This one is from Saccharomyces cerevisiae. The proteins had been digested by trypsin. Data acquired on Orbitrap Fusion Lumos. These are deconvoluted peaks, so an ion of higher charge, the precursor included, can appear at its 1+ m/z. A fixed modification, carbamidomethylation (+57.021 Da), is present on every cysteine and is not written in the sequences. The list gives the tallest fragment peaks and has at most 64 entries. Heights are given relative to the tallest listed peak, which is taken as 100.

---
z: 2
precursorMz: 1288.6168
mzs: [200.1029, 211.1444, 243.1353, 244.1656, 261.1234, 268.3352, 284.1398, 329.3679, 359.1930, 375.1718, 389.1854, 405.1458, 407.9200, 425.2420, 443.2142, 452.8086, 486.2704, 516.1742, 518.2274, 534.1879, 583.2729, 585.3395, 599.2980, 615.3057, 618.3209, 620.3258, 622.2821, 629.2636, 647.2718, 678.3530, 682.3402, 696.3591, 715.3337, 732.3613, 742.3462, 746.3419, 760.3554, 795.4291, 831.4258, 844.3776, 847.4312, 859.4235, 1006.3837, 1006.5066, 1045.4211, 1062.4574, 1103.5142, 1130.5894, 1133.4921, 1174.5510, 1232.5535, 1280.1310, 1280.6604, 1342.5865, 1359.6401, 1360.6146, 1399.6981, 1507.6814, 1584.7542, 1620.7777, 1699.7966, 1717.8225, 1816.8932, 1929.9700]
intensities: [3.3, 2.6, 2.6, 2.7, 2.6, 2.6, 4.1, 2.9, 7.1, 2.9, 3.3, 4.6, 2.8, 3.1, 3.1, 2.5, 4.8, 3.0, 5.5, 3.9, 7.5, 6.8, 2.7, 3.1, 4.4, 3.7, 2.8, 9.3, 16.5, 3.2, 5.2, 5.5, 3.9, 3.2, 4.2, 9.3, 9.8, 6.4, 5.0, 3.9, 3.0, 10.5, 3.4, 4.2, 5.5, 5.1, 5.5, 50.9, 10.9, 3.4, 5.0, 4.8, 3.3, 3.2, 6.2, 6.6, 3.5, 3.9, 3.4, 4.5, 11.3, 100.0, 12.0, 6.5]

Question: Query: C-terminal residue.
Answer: K = lysine.

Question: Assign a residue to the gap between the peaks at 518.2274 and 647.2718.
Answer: A residue mass of 129.0426, that of glutamate (E), matches the observed gap of 129.0444.

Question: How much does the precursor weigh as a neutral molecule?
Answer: By the relation M = (m/z − 1.00728) × 2, M is 2575.219 Da.

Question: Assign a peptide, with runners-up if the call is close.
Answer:
#1 IGM[+15.9949]AEEIVPLFQVAW[+31.9898]NDAANPDK (fairly high, 90%)

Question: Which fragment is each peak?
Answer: y(3) = 359.1930; y(6) = 615.3057; y(8) = 844.3776; y(9) = 1062.4574; y(10) = 1133.4921; y(11) = 1232.5535; y(12) = 1360.6146; y(13) = 1507.6814; y(14) = 1620.7777; y(15) = 1717.8225; y(16) = 1816.8932; y(17) = 1929.9700; b(4) = 389.1854; b(5) = 518.2274; b(6) = 647.2718; b(7) = 760.3554; b(8) = 859.4235; y(9)-NH3 = 1045.4211; y(15)-H2O = 1699.7966; b(6)-CH4SO = 583.2729; b(6)-H2O = 629.2636; b(7)-CH4SO = 696.3591; b(7)-H2O = 742.3462; b(8)-CH4SO = 795.4291; a(7) = 732.3613; a(8) = 831.4258; int PL = 211.1444; int EI = 243.1353; int GM[+15.9949]AE = 405.1458; int AEEI = 443.2142; int PLFQ = 486.2704; int PLFQV = 585.3395

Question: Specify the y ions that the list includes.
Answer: y3, y6, y8, y9, y10, y11, y12, y13, y14, y15, y16 and y17.

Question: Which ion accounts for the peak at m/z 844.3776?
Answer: You are looking at y(8) at m/z 844.3776, which corresponds to the last 8 residues (NDAANPDK), charge 1+.